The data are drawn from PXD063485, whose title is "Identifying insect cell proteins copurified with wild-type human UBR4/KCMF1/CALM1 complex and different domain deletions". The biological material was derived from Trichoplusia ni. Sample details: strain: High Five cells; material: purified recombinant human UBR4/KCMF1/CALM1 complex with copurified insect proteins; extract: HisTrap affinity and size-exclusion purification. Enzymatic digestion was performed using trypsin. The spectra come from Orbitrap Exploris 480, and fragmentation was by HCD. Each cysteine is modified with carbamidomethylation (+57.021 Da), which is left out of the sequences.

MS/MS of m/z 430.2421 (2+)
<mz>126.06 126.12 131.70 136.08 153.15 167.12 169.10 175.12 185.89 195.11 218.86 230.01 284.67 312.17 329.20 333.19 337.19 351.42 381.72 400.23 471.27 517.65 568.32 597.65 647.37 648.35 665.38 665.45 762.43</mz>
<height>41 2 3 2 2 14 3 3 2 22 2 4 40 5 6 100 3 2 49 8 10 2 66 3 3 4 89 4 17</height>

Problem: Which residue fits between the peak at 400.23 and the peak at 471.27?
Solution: Gap: 71.04 | Match: alanine (A) | Residue mass: 71.04

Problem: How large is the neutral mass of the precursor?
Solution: 858.470 Da; that is (m/z − 1.00728) times 2.

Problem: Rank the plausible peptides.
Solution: PPPPAAPGR
Estimated probability: 99%
Other contenders: n/a

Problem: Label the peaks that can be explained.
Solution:
* 167.12 = a2
* 169.10 = int. PA
* 175.12 = y1
* 195.11 = b2
* 284.67 = y6^2+
* 312.17 = y3-NH3
* 329.20 = y3
* 333.19 = y7^2+
* 337.19 = int. PPAA
* 381.72 = y8^2+
* 400.23 = y4
* 471.27 = y5
* 568.32 = y6
* 648.35 = y7-NH3
* 665.38 = y7
* 762.43 = y8

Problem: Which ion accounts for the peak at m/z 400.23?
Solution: m/z 400.23 corresponds to y4, i.e. the last 4 residues (APGR), charge 1+.

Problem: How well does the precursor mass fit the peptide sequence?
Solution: Calculation gives m/z 430.2429, hence an error of -1.8 ppm.

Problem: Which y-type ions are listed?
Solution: y1, y3, y4, y5, y6, y7 and y8.

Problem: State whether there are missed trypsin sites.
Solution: Missed sites: 0.